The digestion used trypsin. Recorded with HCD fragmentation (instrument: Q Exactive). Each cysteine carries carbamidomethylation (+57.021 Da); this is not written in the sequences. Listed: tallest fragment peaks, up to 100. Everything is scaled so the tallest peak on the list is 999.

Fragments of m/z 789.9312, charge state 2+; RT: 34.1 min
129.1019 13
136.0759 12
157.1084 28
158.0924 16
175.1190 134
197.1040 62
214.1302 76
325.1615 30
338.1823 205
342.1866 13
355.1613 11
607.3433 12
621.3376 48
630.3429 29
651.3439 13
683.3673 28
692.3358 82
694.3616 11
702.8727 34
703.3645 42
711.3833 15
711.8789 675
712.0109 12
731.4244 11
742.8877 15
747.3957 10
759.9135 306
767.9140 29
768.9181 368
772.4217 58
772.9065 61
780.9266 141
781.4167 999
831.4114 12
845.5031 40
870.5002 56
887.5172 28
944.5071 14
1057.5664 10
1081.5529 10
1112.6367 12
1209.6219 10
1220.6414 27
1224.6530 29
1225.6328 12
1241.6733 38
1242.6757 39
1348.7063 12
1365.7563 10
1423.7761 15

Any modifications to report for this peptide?
Negative.

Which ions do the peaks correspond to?
mz,ion
136.08,immonium Y
157.11,y1-H2O+
158.09,y1-NH3+
175.12,y1+
197.10,b2-NH3+
214.13,b2+
325.16,b3-NH3+
338.18,y2+
342.19,b3+
355.16,PQE internal
621.34,b10++
683.37,y10++
692.34,y5+
694.36,b11-NH3++
702.87,b11++
731.42,b6+
780.93,prec-H2O++
781.42,prec-NH3++
831.41,y6-NH3+
870.50,b7-NH3+
887.52,b7+
1112.64,b9+
1220.64,y9-NH3+
1224.65,b10-NH3+
1241.67,b10+
1242.68,b10+ M+1
1348.71,y10-NH3+

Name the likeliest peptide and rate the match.
GRQYLLRPQEYR (confident)